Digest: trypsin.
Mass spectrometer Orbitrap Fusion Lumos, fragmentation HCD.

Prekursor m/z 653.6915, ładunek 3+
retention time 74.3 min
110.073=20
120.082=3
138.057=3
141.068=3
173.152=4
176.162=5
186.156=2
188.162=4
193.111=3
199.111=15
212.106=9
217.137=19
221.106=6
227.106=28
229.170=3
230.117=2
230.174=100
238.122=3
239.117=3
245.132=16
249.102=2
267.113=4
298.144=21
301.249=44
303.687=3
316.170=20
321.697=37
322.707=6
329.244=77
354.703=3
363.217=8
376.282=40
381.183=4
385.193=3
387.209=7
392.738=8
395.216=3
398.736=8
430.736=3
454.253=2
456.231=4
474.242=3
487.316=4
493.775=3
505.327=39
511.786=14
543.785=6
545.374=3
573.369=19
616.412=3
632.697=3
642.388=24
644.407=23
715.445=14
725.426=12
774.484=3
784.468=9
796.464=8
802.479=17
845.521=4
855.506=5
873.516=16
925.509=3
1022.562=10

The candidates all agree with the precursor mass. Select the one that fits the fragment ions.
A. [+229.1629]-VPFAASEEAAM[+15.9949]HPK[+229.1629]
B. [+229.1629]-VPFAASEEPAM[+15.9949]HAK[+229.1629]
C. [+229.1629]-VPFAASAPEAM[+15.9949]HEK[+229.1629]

The peptide is [+229.1629]-VPFAASAPEAM[+15.9949]HEK[+229.1629] (C).

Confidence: 0.99
Labelled peaks: 110.073 imm(H), 120.082 imm(F), 199.111 internal PE-28, 212.106 internal AAS-18, 217.137 internal PF-28, 227.106 internal PE, 230.117 internal AAS, 230.174 cleaved tag, 239.117 internal HE-28, 245.132 internal PF, 249.102 internal HE-18, 267.113 internal HE, 298.144 internal APE, 301.249 a1, 316.170 internal PFA, 321.697 y3^2, 329.244 b1, 363.217 y4-64^2, 376.282 y1, 387.209 internal PFAA, 395.216 y4^2, 398.736 y5-64^2, 430.736 y5^2, 474.242 internal PFAAS, 487.316 y2-18, 505.327 y2, 511.786 y7-64^2, 543.785 y7^2, 545.374 a3, 573.369 b3, 616.412 a4, 642.388 y3, 644.407 b4, 715.445 b5, 725.426 y4-64, 774.484 a6, 784.468 b6-18, 796.464 y5-64, 802.479 b6, 845.521 a7, 855.506 b7-18, 873.516 b7, 925.509 y6-64, 1022.562 y7-64